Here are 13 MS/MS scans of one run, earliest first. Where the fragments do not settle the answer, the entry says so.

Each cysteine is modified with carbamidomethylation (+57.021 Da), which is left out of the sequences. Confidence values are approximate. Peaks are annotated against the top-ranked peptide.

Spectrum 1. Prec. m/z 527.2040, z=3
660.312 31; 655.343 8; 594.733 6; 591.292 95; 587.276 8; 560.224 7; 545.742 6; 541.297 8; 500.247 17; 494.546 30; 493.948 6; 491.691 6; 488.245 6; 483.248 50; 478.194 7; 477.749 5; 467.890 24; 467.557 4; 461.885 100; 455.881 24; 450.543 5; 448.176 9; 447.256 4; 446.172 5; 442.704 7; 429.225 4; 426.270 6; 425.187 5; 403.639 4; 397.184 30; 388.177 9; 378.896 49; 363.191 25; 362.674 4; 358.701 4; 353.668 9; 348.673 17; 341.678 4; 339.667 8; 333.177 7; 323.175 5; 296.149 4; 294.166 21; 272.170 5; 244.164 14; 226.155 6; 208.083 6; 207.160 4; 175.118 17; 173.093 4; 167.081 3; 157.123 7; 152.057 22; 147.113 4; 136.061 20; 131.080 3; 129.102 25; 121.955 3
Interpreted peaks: y1+ at 175.118; b2+ at 294.166; y5++ at 296.149; b6-H3PO4++ at 362.674; y3+ at 363.191; y8-H3PO4++ at 442.704; b7-H3PO4++ at 446.172; y7++ at 448.176; y8++ at 491.691; precursor-H3PO4+++ at 494.546; b4-H3PO4+ at 500.247; y9++ at 560.224; b5-H3PO4+ at 587.276; y5+ at 591.292; y10-H3PO4++ at 594.733; y6-H3PO4+ at 660.312
Peptide call: RHS(+79.97)HSHS(+79.97)PMSTR, 98%

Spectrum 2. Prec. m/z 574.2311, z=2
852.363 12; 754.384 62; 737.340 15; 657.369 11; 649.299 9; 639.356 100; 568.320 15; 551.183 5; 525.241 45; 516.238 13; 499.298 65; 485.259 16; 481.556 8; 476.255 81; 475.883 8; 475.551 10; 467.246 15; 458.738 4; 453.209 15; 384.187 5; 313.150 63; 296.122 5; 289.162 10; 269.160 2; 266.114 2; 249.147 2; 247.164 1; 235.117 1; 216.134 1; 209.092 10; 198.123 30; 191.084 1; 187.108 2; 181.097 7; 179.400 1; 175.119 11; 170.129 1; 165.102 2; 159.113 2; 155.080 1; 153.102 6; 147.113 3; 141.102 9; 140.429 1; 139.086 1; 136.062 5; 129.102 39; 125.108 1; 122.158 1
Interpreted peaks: y1+ at 175.119; b2-H3PO4+ at 198.123; y2+ at 289.162; b3-H3PO4+ at 313.150; b4-H3PO4+ at 384.187; y4+ at 499.298; precursor-H3PO4++ at 525.241; b5-H3PO4+ at 551.183; y5-H3PO4+ at 568.320; y6-H3PO4+ at 639.356; y6+ at 737.340; y7-H3PO4+ at 754.384; y7+ at 852.363
Peptide call: S(+79.97)KDAS(+79.97)PINR, 95%

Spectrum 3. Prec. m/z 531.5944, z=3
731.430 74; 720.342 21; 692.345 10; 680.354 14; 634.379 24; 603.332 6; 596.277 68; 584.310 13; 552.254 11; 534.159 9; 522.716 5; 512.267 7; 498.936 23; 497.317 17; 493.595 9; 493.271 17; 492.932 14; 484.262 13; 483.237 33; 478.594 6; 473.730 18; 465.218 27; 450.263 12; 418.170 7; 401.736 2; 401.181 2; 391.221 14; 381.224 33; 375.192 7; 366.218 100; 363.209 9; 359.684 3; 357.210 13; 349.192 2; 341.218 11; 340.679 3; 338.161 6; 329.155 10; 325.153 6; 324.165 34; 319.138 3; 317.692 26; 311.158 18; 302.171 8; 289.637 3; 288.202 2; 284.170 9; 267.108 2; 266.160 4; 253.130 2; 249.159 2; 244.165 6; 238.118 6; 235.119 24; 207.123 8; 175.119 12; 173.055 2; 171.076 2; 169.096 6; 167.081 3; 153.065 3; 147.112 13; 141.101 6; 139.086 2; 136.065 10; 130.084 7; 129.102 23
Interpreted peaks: no ion series assigned
Peptide call: no peptide assigned

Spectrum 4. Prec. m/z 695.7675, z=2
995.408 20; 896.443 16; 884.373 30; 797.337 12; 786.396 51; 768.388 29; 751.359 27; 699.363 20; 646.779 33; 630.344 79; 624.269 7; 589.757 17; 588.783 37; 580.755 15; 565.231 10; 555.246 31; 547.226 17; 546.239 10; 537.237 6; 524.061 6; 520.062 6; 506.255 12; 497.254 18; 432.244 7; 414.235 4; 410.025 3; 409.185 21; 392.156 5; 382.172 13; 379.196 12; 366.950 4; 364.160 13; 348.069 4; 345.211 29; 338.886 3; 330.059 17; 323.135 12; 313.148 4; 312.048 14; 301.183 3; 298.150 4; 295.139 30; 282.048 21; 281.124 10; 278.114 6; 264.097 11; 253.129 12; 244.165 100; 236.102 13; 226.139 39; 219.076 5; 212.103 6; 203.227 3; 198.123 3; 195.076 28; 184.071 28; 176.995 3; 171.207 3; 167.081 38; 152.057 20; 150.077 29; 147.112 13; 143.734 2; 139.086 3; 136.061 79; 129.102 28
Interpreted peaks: y1-H2O+ at 129.102; y1+ at 147.112; b2-H3PO4+ at 184.071; y2+ at 244.165; b3-H3PO4+ at 281.124; b2+ at 282.048; PQS-H2O internal at 295.139; PQS internal at 313.148; y3+ at 345.211; b4-H3PO4+ at 409.185; y4-H2O+ at 414.235; y4+ at 432.244; y10-H3PO4++ at 506.255; y10-H2O++ at 546.239; y10++ at 555.246; y11-H3PO4++ at 589.757; y6+ at 630.344; precursor-H3PO4++ at 646.779; y7-H3PO4+ at 699.363; y8-H3PO4+ at 786.396; y7+ at 797.337; y8+ at 884.373; y9-NH3+ at 995.408
Peptide call: NS(+79.97)PQSS(+79.97)PTSTPK, 99%

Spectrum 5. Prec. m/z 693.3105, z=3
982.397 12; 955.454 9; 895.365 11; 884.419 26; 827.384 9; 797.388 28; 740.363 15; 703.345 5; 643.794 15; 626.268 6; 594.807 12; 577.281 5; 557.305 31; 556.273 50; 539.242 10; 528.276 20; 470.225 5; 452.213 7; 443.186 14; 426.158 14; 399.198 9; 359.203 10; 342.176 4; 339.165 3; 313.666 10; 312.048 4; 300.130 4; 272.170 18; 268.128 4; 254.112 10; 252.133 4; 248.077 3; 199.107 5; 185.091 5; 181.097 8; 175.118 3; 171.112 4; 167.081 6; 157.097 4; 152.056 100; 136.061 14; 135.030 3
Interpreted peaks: no ion series assigned
Peptide call: no confident match

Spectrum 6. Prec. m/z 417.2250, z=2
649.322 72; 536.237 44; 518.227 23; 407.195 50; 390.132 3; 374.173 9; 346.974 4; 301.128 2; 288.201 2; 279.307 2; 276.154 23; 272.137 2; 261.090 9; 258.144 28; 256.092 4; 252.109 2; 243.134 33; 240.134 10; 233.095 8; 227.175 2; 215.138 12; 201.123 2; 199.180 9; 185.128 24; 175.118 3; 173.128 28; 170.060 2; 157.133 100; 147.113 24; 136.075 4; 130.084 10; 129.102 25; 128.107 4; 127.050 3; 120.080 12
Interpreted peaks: y1-H2O+ at 129.102; y1-NH3+ at 130.084; y1+ at 147.113; a2+ at 157.133; b2+ at 185.128; LI-CO internal at 199.180; IE-CO internal at 215.138; LI internal at 227.175; EM-CO internal at 233.095; IE internal at 243.134; y2-H2O+ at 258.144; EM internal at 261.090; y2+ at 276.154; IEM internal at 374.173; EME internal at 390.132; y3+ at 407.195; y4-H2O+ at 518.227; y4+ at 536.237; y5+ at 649.322
Peptide call: ALIEMEK, 90%

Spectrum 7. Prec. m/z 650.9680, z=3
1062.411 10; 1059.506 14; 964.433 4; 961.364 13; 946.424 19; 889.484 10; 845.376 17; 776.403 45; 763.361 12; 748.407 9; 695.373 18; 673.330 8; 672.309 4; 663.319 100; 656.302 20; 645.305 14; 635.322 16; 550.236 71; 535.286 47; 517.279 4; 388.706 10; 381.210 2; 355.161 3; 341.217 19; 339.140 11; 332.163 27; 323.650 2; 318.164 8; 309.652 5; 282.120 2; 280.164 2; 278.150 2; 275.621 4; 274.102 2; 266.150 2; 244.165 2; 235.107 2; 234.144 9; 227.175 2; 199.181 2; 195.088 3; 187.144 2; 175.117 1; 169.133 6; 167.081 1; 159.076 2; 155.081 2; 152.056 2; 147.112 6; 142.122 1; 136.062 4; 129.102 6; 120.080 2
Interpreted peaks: F immonium at 120.080; y1-H2O+ at 129.102; y1+ at 147.112; GP internal at 155.081; TG internal at 159.076; b2+ at 195.088; II-CO internal at 199.181; II internal at 227.175; y2+ at 234.144; FS internal at 235.107; TGD internal at 274.102; b6++ at 275.621; b3+ at 282.120; b7-NH3++ at 323.650; b7++ at 332.163; b4+ at 339.140; NII internal at 341.217; y3+ at 381.210; b8++ at 388.706; y5-H2O+ at 517.279; y5+ at 535.286; b6+ at 550.236; a7+ at 635.322; b7+ at 663.319; a8+ at 748.407; b8+ at 776.403; b9+ at 889.484; y9+ at 961.364; y10-H3PO4+ at 964.433; y10+ at 1062.411
Peptide call: HGSGPNIILTGDSS(+79.97)PGFSK, 70%; HGSGPNIILTGDS(+79.97)SPGFSK, 30%
The peaks do not settle the modification site.

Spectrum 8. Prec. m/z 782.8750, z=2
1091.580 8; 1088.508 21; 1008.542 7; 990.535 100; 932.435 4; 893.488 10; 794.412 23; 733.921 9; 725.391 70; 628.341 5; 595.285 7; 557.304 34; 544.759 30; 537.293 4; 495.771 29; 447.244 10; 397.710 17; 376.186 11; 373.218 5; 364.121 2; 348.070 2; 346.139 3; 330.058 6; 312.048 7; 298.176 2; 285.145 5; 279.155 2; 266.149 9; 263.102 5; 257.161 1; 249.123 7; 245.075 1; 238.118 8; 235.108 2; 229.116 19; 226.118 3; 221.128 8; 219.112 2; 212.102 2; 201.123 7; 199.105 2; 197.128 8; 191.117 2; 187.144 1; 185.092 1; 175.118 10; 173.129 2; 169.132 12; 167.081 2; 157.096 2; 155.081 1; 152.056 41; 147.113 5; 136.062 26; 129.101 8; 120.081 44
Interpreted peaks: F immonium at 120.081; PS-CO internal at 157.096; PS-H2O internal at 167.081; PV-CO internal at 169.132; y1+ at 175.118; PS internal at 185.092; PV internal at 197.128; a2+ at 201.123; FT-CO internal at 221.128; b2+ at 229.116; DF-CO internal at 235.108; FT internal at 249.123; DF internal at 263.102; PAP internal at 266.149; TPV internal at 298.176; y3+ at 373.218; b3+ at 376.186; y8-H3PO4++ at 397.710; y9-H3PO4++ at 447.244; y10-H3PO4++ at 495.771; y10++ at 544.759; y5+ at 557.304; y11++ at 595.285; y6+ at 628.341; y7+ at 725.391; y8-H3PO4+ at 794.412; y9-H3PO4+ at 893.488; y10-H3PO4+ at 990.535; y10+ at 1088.508; y11-H3PO4+ at 1091.580
Peptide call: IDFTPVS(+79.97)PAPSPTR, 99%

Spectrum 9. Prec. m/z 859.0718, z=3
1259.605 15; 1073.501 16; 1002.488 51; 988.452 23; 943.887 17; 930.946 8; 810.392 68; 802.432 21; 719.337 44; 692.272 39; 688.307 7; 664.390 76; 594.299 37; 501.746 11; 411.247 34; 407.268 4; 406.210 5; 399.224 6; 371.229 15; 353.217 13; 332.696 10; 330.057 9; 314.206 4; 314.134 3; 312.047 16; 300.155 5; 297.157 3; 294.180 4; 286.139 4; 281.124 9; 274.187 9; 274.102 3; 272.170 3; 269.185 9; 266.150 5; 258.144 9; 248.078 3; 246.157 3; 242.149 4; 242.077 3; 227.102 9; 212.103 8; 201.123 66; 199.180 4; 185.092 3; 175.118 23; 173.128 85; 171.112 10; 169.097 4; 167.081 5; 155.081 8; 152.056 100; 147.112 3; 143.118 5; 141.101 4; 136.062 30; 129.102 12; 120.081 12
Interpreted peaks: a2+ at 173.128; y1+ at 175.118; b2+ at 201.123; SGE internal at 274.102; y2+ at 274.187; GLD internal at 286.139; GEL internal at 300.155; PES internal at 314.134; b3+ at 314.206; y6++ at 332.696; b4-H2O+ at 353.217; b4+ at 371.229; LGLD internal at 399.224; y3+ at 411.247; y6+ at 664.390; y13++ at 688.307
Peptide call: SLLGLDSGELQSGPESSSS(+79.97)PGVHVR, 45%; SLLGLDSGELQSGPES(+79.97)SSSPGVHVR, 15%; SLLGLDSGELQSGPESS(+79.97)SSPGVHVR, 15%; SLLGLDSGELQSGPESSS(+79.97)SPGVHVR, 10%
The peaks do not settle the modification site.

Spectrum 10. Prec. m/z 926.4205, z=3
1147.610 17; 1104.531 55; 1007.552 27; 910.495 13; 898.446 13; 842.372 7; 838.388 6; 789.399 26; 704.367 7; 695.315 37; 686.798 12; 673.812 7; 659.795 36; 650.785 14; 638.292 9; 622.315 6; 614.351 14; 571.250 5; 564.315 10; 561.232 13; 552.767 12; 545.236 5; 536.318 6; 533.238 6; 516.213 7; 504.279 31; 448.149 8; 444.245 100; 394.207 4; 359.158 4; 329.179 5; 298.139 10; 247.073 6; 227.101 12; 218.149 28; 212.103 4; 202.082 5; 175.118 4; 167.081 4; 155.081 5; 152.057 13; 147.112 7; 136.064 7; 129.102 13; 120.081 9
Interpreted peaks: F immonium at 120.081; y1-H2O+ at 129.102; y1+ at 147.112; PG internal at 155.081; SN internal at 202.082; NP internal at 212.103; y2+ at 218.149; PE internal at 227.101; b2+ at 247.073; PEA internal at 298.139; y3-H2O+ at 329.179; PPAQ internal at 394.207; y4+ at 444.245; b4+ at 448.149; y10++ at 504.279; a5+ at 533.238; b5+ at 561.232; PPAQGI internal at 564.315; y6+ at 614.351; y16-H3PO4++ at 789.399; y16++ at 838.388; b8-NH3+ at 842.372; y9+ at 910.495; y10+ at 1007.552; y12-H3PO4+ at 1147.610
Peptide call: MDSNIQGIENPGFEAS(+79.97)PPAQGIPEAK, 90%

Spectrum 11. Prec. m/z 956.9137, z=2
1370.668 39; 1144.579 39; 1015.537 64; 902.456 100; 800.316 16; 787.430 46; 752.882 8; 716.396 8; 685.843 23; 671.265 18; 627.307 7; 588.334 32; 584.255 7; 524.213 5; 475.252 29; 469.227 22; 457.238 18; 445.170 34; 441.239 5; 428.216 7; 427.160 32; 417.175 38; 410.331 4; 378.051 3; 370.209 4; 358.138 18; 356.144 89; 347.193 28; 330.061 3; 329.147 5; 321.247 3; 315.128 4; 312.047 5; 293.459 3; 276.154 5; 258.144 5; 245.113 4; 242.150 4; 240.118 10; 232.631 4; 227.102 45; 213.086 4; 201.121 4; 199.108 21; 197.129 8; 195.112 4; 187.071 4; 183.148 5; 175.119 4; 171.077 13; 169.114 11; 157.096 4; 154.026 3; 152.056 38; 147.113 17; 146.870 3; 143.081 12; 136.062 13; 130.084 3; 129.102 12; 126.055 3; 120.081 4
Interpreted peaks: y1-H2O+ at 129.102; y1-NH3+ at 130.084; y1+ at 147.113; DA internal at 187.071; PE-CO internal at 199.108; PE internal at 227.102; QL internal at 242.150; y2-H2O+ at 258.144; y2+ at 276.154; DAQ internal at 315.128; QAE internal at 329.147; y3+ at 347.193; PEE internal at 356.144; b3-H2O+ at 358.138; QLQ internal at 370.209; IDAQ internal at 428.216; b4-H3PO4+ at 445.170; y4-H2O+ at 457.238; PEEI internal at 469.227; y4+ at 475.252; PEEID internal at 584.255; y5+ at 588.334; b6-H3PO4+ at 671.265; y12++ at 685.843; y6+ at 716.396; y7+ at 787.430; b7-H3PO4+ at 800.316; y8+ at 902.456; y9+ at 1015.537; y10+ at 1144.579; y12+ at 1370.668
Peptide call: (-17.03)-QYTS(+79.97)PEEIDAQLQAEK, 60%; (-17.03)-QYT(+79.97)SPEEIDAQLQAEK, 35%
The peaks do not settle the modification site.

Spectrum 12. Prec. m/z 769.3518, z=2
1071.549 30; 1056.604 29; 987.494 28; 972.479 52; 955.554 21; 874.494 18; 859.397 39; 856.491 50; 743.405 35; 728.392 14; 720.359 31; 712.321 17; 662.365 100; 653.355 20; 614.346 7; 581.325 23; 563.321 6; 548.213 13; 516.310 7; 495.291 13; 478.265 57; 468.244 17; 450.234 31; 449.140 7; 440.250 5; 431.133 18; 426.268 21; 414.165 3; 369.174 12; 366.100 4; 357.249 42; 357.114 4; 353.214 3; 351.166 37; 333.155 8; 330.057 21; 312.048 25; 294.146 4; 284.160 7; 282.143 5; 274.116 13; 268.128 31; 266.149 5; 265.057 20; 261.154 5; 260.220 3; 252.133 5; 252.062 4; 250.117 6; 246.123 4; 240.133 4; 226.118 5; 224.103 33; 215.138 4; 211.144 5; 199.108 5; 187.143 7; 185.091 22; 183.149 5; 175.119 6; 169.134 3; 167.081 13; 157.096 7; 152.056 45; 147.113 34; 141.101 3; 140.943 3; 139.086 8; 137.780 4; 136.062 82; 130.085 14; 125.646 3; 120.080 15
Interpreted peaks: F immonium at 120.080; y1-NH3+ at 130.085; y1+ at 147.113; b2-H3PO4+ at 167.081; b2+ at 265.057; b3-H3PO4+ at 268.128; y3+ at 357.249; b3+ at 366.100; b4-H3PO4+ at 369.174; y4-H3PO4+ at 426.268; b4-H2O+ at 449.140; b5-H3PO4+ at 468.244; b5-H2O+ at 548.213; b6-H3PO4+ at 581.325; y6-H3PO4+ at 614.346; y6+ at 712.321; precursor-H3PO4++ at 720.359; b7-H3PO4+ at 728.392; y7+ at 859.397; y8-H3PO4+ at 874.494; y8+ at 972.479; y9+ at 1071.549
Peptide call: S(+79.97)PTTVLFTSS(+79.97)PIK, 95%

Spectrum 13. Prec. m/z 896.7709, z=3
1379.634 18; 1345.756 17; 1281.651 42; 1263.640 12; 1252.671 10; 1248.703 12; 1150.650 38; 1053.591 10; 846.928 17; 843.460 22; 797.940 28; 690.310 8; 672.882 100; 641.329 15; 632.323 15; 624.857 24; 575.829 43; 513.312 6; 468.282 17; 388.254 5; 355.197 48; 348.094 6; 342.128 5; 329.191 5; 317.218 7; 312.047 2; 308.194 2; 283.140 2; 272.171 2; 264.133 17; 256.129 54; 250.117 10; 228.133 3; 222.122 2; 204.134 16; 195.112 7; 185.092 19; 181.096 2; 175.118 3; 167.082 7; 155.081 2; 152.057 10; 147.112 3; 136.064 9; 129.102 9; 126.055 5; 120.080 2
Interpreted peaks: b2-H2O+ at 167.082; y1+ at 175.118; b2+ at 185.092; a3+ at 228.133; b3+ at 256.129; y2+ at 272.171; y3+ at 329.191; b4+ at 355.197; b5+ at 468.282; y15-H3PO4++ at 641.329; y15++ at 690.310; y15-H3PO4+ at 1281.651; y15+ at 1379.634
Peptide call: (+42.01)-AAAVLSGPSAGSAAGVPGGTGGLS(+79.97)AVSSGPR, 40%; (+42.01)-AAAVLSGPSAGSAAGVPGGTGGLSAVS(+79.97)SGPR, 30%; (+42.01)-AAAVLSGPSAGSAAGVPGGTGGLSAVSS(+79.97)GPR, 15%
The peaks do not settle the modification site.

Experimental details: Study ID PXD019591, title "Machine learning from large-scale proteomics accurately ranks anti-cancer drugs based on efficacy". Taxonomy: Homo sapiens. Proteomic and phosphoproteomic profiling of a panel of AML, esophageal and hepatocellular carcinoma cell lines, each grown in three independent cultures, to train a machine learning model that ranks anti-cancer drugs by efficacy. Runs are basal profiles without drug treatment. enzyme=trypsin. Instrument = Q Exactive Plus.